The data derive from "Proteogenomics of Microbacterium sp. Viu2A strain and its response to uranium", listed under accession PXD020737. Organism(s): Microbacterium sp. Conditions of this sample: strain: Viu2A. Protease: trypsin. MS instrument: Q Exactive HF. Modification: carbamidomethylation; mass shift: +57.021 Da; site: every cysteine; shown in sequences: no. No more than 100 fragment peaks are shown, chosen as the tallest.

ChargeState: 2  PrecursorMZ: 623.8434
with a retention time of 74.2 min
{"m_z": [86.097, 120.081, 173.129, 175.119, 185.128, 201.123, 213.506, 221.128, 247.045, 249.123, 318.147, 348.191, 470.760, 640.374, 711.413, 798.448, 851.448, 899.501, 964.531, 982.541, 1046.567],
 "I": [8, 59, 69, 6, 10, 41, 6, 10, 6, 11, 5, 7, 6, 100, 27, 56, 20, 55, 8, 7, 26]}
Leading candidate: SLFTSAPASLPR (99%)
Modified residues: none
Precursor mass error: +0.4 ppm
Intensity explained: 87%
Bonds covered: 6 of 11
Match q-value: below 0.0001
Neutral mass: 1245.672 Da
Order not shown by the fragments: S1-L2, P7-P11
Peaks accounted for: 640.37 [y6]; 173.13 [a2]; 120.08 [imm(F)]; 798.45 [y8]; 899.50 [y9]; 201.12 [b2]; 711.41 [y7]; 1046.57 [y10]; 249.12 [int(FT)]; 221.13 [int(FT-CO)]; 86.10 [imm(L/I)]; 348.19 [b3]; 175.12 [y1]